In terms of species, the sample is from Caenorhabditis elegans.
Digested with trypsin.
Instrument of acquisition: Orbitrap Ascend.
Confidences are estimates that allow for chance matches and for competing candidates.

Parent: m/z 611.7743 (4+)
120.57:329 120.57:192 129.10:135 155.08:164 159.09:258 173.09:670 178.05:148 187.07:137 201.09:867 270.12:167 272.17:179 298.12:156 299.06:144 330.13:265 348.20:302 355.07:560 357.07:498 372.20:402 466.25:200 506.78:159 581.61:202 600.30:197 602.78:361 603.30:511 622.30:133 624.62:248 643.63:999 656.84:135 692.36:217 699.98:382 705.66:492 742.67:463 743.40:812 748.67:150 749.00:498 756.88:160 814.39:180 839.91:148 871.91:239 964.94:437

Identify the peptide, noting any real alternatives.
AEEWGEDDEAIM[Oxidation]KNDTKH[Carbamidomethyl]PR
Certainty: strong, 85%

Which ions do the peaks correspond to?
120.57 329 unknown
120.57 192 unknown
129.10 135 unknown
155.08 164 unknown
159.09 258 Imm-W
173.09 670 a2+
178.05 148 unknown
187.07 137 int GE
201.09 867 b2+
270.12 167 unknown
272.17 179 y2+
298.12 156 unknown
299.06 144 unknown
330.13 265 b3+
348.20 302 y5++
355.07 560 unknown
357.07 498 unknown
372.20 402 unknown
466.25 200 y3+
506.78 159 unknown
581.61 202 y14+++
600.30 197 y9++
602.78 361 unknown
603.30 511 unknown
622.30 133 unknown
624.62 248 y15+++
643.63 999 y16+++
656.84 135 y10++
692.36 217 y11++
699.98 382 unknown
705.66 492 y17+++
742.67 463 unknown
743.40 812 unknown
748.67 150 y18+++
749.00 498 unknown
756.88 160 y12++
814.39 180 y13++
839.91 148 y14-CH4SO++
871.91 239 y14++
964.94 437 y16++

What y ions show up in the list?
y2, y3, y5, y9, y10, y11, y12, y13, y14, y15, y16, y17 and y18.

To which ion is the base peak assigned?
m/z 643.63 corresponds to y16+++, i.e. the last 16 residues (GEDDEAIMKNDTKHPR), charge 3+.

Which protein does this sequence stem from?
Condensin complex subunit dpy-26 (dpy-26, G5EGE9), residues 505 to 524.

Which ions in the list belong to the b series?
b2 and b3.